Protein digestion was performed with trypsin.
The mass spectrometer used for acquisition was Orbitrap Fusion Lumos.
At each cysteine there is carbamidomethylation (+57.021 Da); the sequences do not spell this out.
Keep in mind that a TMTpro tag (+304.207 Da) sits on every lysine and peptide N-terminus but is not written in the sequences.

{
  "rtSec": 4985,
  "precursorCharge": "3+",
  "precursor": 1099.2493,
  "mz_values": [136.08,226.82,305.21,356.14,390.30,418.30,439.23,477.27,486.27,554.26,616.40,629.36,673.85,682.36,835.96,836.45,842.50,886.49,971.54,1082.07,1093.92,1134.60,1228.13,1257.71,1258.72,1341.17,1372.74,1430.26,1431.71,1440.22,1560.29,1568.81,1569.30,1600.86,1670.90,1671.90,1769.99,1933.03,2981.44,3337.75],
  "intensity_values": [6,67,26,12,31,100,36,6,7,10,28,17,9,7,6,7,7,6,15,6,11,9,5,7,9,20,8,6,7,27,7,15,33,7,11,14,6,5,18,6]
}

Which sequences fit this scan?
LPTPEEYQTYVAQVDKTAVDTYR (near certain)

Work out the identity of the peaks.
b1 418.30
y3 439.23
a1 390.30
b3 616.40
whole tag 305.21
y8^2 629.36
b6 971.54
y12 M+1 1671.90
internal PEE 356.14
y12 1670.90
y4 554.26
b7 1134.60
y8 M+1 1258.72
y9 1372.74
b5 842.50
y12^2 M+1 836.45
y8 1257.71
immonium Y 136.08
y13 1769.99
y12^2 835.96
y14 1933.03

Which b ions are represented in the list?
b1, b3, b5, b6 and b7.

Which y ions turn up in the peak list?
y3, y4, y8, y9, y12, y13 and y14.

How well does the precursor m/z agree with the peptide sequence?
That is an error of -0.3 ppm, since the calculated m/z is 1099.2496.